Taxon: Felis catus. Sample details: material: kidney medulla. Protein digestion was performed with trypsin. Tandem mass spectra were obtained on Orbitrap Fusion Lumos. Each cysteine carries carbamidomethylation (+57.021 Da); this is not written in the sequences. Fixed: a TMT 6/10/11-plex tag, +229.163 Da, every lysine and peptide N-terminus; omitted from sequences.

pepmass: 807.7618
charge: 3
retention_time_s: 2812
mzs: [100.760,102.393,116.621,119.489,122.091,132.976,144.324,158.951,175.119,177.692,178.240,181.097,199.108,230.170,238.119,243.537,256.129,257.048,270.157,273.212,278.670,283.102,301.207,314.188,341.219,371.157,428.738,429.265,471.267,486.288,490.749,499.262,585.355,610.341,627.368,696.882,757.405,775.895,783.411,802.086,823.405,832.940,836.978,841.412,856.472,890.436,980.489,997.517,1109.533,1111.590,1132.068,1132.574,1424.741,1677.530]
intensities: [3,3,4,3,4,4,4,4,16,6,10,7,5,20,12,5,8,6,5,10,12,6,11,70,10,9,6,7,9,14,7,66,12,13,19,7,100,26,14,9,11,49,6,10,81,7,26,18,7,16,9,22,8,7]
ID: AQGVGDVPTGLAEPGTDAPQRR (0.99)
Modified residues: only the fixed ones
Molecular formula: C99[13C]4H170N31[15N]O35
Monoisotopic mass: 2420.2611 Da
Precursor error: +1.0 ppm
Share of listed intensity explained: 76%
From protein: PPM-type phosphatase domain-containing protein (PPM1F, A0ABI8A8B7)
Position in protein: 424-445
Protein's organism: Felis catus
Peak identities: 757.405 b6, 856.472 b7, 314.188 y5²⁺, 499.262 y9²⁺, 832.940 y16²⁺, 980.489 y9-NH3, 230.170 intact tag, 627.368 y5, 997.517 y9, 175.119 y1, 1111.590 b10, 783.411 y15²⁺, 486.288 b3, 610.341 y5-NH3, 238.119 internal-PTG-H2O, 278.670 y4²⁺, 585.355 b4, 301.207 b1, 273.212 a1, 802.086 parent-NH3³⁺, 371.157 internal-PGTD, 256.129 internal-PTG, 490.749 y9-NH3²⁺, 429.265 b2, 1109.533 y10-NH3, 181.097 internal-PT-H2O, 270.157 y4-NH3²⁺, 199.108 internal-PT